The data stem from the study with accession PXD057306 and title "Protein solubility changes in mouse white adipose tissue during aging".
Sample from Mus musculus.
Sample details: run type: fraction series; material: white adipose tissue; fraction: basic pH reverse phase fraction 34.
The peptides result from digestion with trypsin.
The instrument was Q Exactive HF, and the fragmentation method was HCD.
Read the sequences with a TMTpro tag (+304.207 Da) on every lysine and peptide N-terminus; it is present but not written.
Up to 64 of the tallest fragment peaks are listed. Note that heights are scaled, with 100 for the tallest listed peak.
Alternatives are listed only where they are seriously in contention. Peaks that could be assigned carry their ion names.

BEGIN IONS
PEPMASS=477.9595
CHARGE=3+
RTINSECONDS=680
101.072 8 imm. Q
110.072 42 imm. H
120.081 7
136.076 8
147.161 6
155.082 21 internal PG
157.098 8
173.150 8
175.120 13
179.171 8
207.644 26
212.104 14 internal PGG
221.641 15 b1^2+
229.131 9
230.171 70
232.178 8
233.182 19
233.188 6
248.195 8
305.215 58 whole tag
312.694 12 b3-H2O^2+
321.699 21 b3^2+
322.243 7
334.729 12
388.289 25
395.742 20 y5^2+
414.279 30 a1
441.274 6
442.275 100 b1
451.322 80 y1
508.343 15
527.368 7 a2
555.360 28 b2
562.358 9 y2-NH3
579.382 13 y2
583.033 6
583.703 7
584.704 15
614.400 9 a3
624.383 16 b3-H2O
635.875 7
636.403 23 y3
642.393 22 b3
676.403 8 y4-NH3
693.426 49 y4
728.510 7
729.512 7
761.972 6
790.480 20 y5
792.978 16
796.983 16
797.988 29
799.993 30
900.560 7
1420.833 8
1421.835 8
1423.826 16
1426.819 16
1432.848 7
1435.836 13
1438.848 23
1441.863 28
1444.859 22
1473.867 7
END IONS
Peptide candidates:
1) HLSPGGQK - secure
Chemical formula: C51[13C]14H108N14[15N]4O17
Monoisotopic mass: 1430.8491 Da
Explained intensity: 52%
Bonds covered: 7 of 7
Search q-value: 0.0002
Protein: Membrane-bound acylglycerophosphatidylinositol O-acyltransferase MBOAT7 (Mboat7, Q8CHK3)
Protein positions: 386-393
Organism: Mus musculus
Measured neutral mass: 1430.857 Da
Order taken from the database: none